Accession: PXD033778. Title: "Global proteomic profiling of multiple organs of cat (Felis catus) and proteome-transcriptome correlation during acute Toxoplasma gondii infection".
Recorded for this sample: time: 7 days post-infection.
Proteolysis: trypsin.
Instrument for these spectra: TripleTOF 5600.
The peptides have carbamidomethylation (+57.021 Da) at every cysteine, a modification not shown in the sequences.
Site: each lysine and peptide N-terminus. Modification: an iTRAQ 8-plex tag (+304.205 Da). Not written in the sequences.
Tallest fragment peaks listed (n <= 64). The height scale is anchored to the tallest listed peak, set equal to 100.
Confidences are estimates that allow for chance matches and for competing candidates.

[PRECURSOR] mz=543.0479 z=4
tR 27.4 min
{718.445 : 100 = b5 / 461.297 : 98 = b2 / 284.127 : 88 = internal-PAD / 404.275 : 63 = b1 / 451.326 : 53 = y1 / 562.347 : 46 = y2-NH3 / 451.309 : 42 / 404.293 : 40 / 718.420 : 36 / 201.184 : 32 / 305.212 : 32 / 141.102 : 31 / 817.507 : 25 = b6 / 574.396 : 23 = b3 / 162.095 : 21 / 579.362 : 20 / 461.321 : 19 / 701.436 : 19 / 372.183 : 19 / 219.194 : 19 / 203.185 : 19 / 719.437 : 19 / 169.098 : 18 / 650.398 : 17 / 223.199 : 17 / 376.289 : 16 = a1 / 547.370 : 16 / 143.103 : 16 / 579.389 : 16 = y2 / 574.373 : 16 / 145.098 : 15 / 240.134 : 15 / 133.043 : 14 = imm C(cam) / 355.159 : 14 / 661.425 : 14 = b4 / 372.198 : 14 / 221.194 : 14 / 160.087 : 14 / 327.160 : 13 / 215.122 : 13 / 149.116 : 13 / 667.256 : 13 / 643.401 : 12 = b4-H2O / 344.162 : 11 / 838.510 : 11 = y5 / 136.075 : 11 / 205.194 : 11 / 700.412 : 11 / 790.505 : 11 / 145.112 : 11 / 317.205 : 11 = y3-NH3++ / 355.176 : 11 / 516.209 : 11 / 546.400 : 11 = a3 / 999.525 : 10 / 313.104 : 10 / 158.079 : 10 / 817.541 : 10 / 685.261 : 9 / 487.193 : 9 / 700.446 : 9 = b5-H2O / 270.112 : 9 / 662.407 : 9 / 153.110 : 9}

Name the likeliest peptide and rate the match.
VGLSGVPADACSTAQK (near certain, 99%)

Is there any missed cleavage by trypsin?
The peptide contains none.

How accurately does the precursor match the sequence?
Error -4.4 ppm vs. calculated m/z 543.0503.

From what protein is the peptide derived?
N-acylneuraminate cytidylyltransferase (CMAS, A0ABI7YXC5), residues 384 to 399.

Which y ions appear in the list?
y1, y2 and y5.